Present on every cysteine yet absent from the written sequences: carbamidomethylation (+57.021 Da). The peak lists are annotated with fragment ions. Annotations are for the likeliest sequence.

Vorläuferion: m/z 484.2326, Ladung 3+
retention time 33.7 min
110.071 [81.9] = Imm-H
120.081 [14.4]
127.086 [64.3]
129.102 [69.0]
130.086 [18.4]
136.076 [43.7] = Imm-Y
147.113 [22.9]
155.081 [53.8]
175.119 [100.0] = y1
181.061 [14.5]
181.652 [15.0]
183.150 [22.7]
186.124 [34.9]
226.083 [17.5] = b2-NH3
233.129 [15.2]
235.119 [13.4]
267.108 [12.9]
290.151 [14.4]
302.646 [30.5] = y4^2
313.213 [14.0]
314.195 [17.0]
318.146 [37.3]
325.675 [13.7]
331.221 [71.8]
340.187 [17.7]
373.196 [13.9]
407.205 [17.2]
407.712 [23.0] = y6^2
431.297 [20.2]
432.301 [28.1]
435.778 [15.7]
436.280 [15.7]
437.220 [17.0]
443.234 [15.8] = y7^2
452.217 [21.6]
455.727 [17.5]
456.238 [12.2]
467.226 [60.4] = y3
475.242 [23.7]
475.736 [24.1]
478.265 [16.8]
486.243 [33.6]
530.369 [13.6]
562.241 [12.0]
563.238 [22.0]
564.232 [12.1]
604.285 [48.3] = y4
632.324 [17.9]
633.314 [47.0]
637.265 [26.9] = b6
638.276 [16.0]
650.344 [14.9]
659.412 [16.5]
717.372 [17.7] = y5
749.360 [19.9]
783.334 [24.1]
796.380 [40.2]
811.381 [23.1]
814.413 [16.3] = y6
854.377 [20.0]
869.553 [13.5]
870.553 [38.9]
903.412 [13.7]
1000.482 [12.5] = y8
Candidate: NQHADAPLHYER
Probability correct: 99%
Matched intensity: 29% | Bonds covered: 7 of 11 | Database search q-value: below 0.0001 | Source protein: Probable oxidoreductase (Rv2776c, O86347) | Protein's organism: Mycobacterium tuberculosis | Neutral mass: 1449.676 Da | Order not shown by the fragments: N1-A4, Y10-E11

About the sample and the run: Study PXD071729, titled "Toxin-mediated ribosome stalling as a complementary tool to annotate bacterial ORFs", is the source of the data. Species sampled: Mycobacterium tuberculosis H37Rv. Cleaved with trypsin. Acquisition instrument: Orbitrap Eclipse.